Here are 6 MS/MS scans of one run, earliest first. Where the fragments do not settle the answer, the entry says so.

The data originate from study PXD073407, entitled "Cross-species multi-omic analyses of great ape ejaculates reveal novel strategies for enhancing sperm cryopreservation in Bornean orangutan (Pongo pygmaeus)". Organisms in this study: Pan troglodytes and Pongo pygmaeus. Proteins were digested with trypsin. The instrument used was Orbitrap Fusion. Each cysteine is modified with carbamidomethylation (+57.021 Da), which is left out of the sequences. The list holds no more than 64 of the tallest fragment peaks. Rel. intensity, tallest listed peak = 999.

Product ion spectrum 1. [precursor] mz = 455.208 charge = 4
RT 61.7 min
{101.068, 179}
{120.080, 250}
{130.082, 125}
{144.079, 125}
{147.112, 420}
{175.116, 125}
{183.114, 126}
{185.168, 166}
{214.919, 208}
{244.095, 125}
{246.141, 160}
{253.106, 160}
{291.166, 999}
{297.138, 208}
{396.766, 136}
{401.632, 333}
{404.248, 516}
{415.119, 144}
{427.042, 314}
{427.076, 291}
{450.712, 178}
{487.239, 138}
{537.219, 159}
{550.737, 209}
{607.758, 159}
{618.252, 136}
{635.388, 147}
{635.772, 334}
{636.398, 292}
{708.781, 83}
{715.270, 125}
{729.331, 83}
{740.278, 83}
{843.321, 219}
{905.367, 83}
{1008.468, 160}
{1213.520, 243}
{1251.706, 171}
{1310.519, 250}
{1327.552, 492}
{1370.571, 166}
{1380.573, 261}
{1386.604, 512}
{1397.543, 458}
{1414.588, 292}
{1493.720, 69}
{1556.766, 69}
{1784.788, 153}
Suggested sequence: GADFLVTEVENGGSLGSK plus a calcium ion in place of two protons (+37.947 Da), site not determined
Reliability: 40%
Lower-ranked matches: none found
Matched peaks: immonium F = 120.08; y1+ = 147.11; b3+ = 244.10; y5++ = 246.14; y3+ = 291.17; y4+ = 404.25; parent-H2O++++ = 450.71; b11+ = 1213.52; b13-NH3+ = 1310.52; b13+ = 1327.55; b14-NH3+ = 1397.54; b14+ = 1414.59

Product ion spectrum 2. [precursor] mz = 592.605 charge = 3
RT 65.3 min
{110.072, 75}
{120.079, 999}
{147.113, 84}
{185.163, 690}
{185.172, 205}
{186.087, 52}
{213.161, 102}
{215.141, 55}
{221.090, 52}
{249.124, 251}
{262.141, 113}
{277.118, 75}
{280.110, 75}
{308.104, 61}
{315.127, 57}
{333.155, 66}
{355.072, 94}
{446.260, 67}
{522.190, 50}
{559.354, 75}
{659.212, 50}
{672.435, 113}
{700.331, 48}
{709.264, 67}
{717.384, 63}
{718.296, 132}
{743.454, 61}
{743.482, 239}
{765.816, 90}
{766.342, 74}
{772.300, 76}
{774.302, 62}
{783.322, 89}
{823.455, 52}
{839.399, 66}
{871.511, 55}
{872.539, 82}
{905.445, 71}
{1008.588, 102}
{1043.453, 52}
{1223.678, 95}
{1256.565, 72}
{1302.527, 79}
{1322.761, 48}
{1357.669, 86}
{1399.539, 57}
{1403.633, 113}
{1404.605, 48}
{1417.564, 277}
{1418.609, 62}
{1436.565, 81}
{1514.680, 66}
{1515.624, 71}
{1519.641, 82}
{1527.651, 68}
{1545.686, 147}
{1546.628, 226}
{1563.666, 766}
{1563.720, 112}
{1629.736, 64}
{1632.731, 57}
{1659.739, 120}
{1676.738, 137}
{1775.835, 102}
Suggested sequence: VICFVDVSTLNVEDK + a calcium ion in place of two protons (+37.947 Da) (site open)
Reliability: 90%
Lower-ranked matches: none found
Matched peaks: immonium F = 120.08; y1+ = 147.11; a2+ = 185.16; b2+ = 213.16; int(TL) = 215.14; y2+ = 262.14; int(CF-CO) = 280.11; int(CF) = 308.10; y6+ = 717.38; b6+ = 772.30; y8+ = 905.45; y11+ = 1256.57; y12+ = 1403.63; b13+ = 1514.68; y13-H2O+ = 1545.69; y13-NH3+ = 1546.63; y13+ = 1563.67; b14+ = 1629.74; y14-NH3+ = 1659.74; y14+ = 1676.74

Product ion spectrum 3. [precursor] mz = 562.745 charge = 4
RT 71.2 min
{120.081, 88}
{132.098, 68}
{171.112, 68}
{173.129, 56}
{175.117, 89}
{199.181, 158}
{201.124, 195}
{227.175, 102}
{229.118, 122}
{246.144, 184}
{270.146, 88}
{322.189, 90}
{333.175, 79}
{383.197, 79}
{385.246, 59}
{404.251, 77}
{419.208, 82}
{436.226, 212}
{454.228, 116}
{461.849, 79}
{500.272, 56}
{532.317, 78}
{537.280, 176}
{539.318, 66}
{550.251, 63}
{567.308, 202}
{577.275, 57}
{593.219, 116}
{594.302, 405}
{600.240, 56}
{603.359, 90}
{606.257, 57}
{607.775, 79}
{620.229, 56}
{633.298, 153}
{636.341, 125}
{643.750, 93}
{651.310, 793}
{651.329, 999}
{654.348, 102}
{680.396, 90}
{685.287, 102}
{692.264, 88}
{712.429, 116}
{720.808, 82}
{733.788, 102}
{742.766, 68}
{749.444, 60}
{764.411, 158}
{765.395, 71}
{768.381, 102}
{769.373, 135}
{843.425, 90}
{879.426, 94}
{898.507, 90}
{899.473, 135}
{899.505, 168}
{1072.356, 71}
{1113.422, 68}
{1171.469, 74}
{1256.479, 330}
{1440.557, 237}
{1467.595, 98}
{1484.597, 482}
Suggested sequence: TPDGTENGDFLALDLGGTNFR plus a calcium ion in place of two protons (+37.947 Da), site not determined
Reliability: 90%
Lower-ranked matches: none found
Matched peaks: immonium F = 120.08; a2+ = 171.11; y1+ = 175.12; y2+ = 322.19; y3-NH3+ = 419.21; y3+ = 436.23; y4+ = 537.28; y5-NH3+ = 577.28; y5+ = 594.30; y6-H2O+ = 633.30; y6+ = 651.33; y7+ = 764.41; y8+ = 879.43; b10+ = 1072.36; b12+ = 1256.48; b14+ = 1484.60

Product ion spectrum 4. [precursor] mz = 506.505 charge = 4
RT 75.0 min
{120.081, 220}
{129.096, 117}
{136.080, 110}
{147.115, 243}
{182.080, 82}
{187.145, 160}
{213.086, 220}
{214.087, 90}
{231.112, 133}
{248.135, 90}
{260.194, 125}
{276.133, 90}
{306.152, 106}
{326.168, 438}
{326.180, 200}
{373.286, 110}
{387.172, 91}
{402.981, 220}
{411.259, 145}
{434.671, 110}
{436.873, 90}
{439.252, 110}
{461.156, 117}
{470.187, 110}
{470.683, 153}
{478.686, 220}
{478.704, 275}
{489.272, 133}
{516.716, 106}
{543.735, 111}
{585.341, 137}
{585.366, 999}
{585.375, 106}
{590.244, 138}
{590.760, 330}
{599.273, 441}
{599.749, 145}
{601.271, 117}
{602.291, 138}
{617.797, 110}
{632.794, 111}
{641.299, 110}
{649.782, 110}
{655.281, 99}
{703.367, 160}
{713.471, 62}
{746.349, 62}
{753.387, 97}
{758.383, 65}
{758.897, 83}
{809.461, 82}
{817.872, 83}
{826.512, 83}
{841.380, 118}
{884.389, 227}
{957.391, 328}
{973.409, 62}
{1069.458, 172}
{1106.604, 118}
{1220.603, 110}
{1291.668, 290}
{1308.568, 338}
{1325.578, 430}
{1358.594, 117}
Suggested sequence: QFQSQLADLQQLPDILK and a calcium ion in place of two protons (+37.947 Da), position not fixed by the fragments
Reliability: 90%
Lower-ranked matches: none found
Matched peaks: immonium F = 120.08; y1+ = 147.12; y3++ = 187.15; a2+ = 248.14; y2+ = 260.19; b2+ = 276.13; y3+ = 373.29; b3-NH3+ = 387.17; y5+ = 585.37; b5-H2O+ = 601.27; y10-NH3++ = 602.29; y13-NH3++ = 758.38; y7-NH3+ = 809.46; y7+ = 826.51; b9+ = 1069.46; y10+ = 1220.60; y11+ = 1291.67; b11-NH3+ = 1308.57; b11+ = 1325.58

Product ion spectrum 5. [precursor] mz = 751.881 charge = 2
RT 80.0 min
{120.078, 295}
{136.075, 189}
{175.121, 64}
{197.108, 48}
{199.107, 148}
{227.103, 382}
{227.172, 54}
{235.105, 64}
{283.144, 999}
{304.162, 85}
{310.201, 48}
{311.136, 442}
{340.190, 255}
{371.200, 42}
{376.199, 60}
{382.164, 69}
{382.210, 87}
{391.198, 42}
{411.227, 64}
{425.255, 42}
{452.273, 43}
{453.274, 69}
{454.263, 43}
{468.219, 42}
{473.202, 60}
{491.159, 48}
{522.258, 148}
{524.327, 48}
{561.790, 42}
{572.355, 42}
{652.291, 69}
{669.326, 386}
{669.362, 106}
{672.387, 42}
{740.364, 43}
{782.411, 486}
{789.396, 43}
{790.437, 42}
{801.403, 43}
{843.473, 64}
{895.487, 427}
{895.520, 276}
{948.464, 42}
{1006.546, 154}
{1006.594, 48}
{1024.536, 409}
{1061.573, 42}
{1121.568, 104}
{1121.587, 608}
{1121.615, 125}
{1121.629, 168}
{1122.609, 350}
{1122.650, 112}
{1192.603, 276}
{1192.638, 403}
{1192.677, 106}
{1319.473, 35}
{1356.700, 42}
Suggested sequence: FYAPELLFFAER
Reliability: 99%
Lower-ranked matches: none found
Modifications: none
Molecular formula: C75H103N15O18
Calculated monoisotopic mass: 1501.7606 Da
Intensity explained: 59%
Bonds covered: 9 of 11
Cleavage: one end was not made by the enzyme
Matched peaks: immonium F = 120.08; immonium Y = 136.08; y1+ = 175.12; int(LL) = 227.17; int(YA) = 235.11; a2+ = 283.14; y2+ = 304.16; b2+ = 311.14; b3+ = 382.16; y4+ = 522.26; y5-NH3+ = 652.29; y5+ = 669.33; y6+ = 782.41; y7+ = 895.49; y8-H2O+ = 1006.55; y8+ = 1024.54; y9+ = 1121.59; y10+ = 1192.64

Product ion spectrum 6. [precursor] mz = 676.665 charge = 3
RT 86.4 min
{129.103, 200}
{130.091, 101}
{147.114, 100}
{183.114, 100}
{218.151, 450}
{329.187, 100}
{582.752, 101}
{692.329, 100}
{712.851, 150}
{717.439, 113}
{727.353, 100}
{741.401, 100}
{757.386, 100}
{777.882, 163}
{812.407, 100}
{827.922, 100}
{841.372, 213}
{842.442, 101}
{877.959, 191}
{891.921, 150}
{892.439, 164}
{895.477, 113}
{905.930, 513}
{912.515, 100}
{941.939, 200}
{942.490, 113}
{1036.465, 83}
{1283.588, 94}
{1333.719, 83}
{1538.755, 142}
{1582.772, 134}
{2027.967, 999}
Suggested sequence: SGELAVQALEQFATVVEAK with a calcium ion in place of two protons (+37.947 Da); the site is not settled
Reliability: 40%
Lower-ranked matches: none found
Matched peaks: y1-H2O+ = 129.10; y1+ = 147.11; y2+ = 218.15; y3-H2O+ = 329.19; y13-H2O++ = 727.35; y15-H2O++ = 812.41; y16++ = 877.96; y17++ = 942.49; b10+ = 1036.47; b15+ = 1582.77